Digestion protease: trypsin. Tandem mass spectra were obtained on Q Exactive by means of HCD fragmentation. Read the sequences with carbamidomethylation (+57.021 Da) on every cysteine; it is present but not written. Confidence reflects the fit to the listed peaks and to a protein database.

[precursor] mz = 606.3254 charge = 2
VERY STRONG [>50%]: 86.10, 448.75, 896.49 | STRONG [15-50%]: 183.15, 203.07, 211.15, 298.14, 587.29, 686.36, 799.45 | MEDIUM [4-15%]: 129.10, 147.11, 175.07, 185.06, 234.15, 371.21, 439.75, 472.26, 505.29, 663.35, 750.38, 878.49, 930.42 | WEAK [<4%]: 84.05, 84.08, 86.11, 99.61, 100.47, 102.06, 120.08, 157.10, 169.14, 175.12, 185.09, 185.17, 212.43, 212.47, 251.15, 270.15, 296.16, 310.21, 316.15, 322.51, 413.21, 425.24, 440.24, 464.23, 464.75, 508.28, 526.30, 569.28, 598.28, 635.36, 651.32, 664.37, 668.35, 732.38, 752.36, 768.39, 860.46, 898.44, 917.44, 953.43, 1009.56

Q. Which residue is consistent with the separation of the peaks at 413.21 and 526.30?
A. Gap 113.09: leucine or isoleucine (L/I), residue mass 113.08.

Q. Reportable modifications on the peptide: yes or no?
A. No, none.

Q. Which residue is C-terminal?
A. The residue is lysine (K).

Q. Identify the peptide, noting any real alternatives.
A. DSLPLVDTHSK
Est. probability: 99%
Competing matches: none close

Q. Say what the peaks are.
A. 147.11: y1, 234.15: y2, 371.21: y3, 472.26: y4, 587.29: y5, 686.36: y6, 799.45: y7, 896.49: y8, 448.75: y8²⁺, 505.29: y9²⁺, 203.07: b2, 316.15: b3, 413.21: b4, 526.30: b5, 129.10: y1-H2O, 668.35: y6-H2O, 878.49: y8-H2O, 439.75: y8-H2O²⁺, 440.24: y8-NH3²⁺, 185.06: b2-H2O, 298.14: b3-H2O, 508.28: b5-H2O, 175.07: a2, 183.15: int(LP-CO), 211.15: int(LP), 425.24: int(PLVD), 84.08: imm(K-NH3), 86.10: imm(L/I)

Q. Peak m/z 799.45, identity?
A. The signal at m/z 799.45 is annotated y7: the last 7 residues (LVDTHSK), charge 1+.

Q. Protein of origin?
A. Vimentin (VIM, P08670), residues 429 to 439.